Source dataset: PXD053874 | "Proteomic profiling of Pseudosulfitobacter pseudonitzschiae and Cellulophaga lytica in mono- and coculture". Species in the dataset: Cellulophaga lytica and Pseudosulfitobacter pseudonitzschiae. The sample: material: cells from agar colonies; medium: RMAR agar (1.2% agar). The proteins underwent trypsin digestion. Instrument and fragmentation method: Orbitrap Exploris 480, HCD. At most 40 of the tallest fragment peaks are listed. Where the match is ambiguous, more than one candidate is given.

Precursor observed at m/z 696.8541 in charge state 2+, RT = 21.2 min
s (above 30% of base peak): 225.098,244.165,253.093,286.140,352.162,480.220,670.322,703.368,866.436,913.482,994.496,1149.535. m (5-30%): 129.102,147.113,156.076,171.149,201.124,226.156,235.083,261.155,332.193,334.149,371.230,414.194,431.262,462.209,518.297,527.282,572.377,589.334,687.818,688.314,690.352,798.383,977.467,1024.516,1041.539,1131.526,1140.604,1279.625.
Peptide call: N[+0.9840]HVQPIGMGVDPK
Estimated probability: 99%
Elemental formula: C60H97N17O19S
Theoretical neutral mass: 1391.6867 Da
Backbone bonds with an ion: 6 of 12
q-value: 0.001
Protein's organism: Cellulophaga lytica
Measured neutral mass: 1391.694 Da
Order not shown by the fragments: N1-H2, P5-I6, G7-D11
Peak identities: 244.165 y2, 913.482 y9, 253.093 b2, 225.098 a2, 480.220 b4, 352.162 b3, 1149.535 b11, 129.102 y1-H2O, 1024.516 y10-NH3, 1140.604 y11, 1041.539 y10, 147.113 y1, 462.209 b4-H2O, 334.149 b3-H2O, 226.156 y2-H2O, 235.083 b2-H2O, 1131.526 b11-H2O, 690.352 b6